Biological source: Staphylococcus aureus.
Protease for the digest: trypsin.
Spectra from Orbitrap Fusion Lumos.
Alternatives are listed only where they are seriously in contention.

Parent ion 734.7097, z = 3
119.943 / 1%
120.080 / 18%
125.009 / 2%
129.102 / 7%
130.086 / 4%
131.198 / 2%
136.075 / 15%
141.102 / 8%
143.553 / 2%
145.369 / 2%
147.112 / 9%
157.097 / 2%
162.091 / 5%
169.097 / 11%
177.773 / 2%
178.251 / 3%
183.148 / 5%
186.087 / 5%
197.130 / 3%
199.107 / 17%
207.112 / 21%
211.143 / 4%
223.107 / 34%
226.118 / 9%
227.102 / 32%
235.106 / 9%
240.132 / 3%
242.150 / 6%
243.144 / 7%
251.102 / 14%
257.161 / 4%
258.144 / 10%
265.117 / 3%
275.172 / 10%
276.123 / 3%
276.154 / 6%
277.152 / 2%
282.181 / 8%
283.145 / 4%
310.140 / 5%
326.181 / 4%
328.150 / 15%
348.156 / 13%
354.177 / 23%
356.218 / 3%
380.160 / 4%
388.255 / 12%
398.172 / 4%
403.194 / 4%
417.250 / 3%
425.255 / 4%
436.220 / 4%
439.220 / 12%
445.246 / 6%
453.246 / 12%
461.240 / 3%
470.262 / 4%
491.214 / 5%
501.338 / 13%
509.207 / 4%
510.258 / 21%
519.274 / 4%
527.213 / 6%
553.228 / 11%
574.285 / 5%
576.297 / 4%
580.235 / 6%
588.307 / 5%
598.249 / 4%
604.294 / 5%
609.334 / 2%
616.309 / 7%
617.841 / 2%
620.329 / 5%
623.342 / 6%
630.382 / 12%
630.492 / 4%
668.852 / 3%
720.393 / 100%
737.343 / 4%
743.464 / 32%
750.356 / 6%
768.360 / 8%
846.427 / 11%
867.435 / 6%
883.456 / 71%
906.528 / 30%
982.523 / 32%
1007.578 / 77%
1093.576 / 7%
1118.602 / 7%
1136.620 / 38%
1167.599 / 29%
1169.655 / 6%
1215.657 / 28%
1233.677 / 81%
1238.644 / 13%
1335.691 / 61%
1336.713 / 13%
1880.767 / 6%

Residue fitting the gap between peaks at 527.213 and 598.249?
The peaks are 71.036 apart, matching alanine (A) with residue mass 71.037.

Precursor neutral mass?
That works out to 2201.107 Da: (m/z − 1.00728) × 3.

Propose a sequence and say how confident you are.
SYFEALGVPAGQVYPIAYEK (secure)

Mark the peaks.
120.08 [imm F] | 129.10 [y1-H2O] | 130.09 [y1-NH3] | 136.08 [imm Y] | 141.10 [internal-PA-CO] | 147.11 [y1] | 157.10 [internal-GV] | 169.10 [internal-PA] | 183.15 [internal-PI-CO] | 186.09 [internal-GQ] | 197.13 [internal-VP] | 211.14 [internal-PI] | 223.11 [a2] | 226.12 [internal-PAG] | 242.15 [internal-ALG] | 251.10 [b2] | 258.14 [y2-H2O] | 276.15 [y2] | 282.18 [internal-PIA] | 348.16 [internal-FEA] | 354.18 [internal-PAGQ] | 380.16 [b3-H2O] | 398.17 [b3] | 439.22 [y3] | 445.25 [internal-YPIA] | 453.25 [internal-PAGQV] | 461.24 [internal-FEAL] | 509.21 [b4-H2O] | 510.26 [y4] | 527.21 [b4] | 574.29 [internal-PIAYE] | 580.24 [b5-H2O] | 598.25 [b5] | 616.31 [internal-PAGQVY] | 623.34 [y5] | 720.39 [y6] | 750.36 [b7-H2O] | 768.36 [b7] | 867.44 [b8] | 883.46 [y7] | 982.52 [y8] | 1093.58 [y9-NH3] | 1167.60 [y10] | 1238.64 [y11] | 1335.69 [y12]
Probable second peptide in the scan: FSPETYLELLQK (2+), giving 235.11 [b2] | 275.17 [y2] | 388.26 [y3] | 501.34 [y4] | 630.38 [y5] | 743.46 [y6] | 906.53 [y7] | 1007.58 [y8] | 1136.62 [y9] | 1233.68 [y10]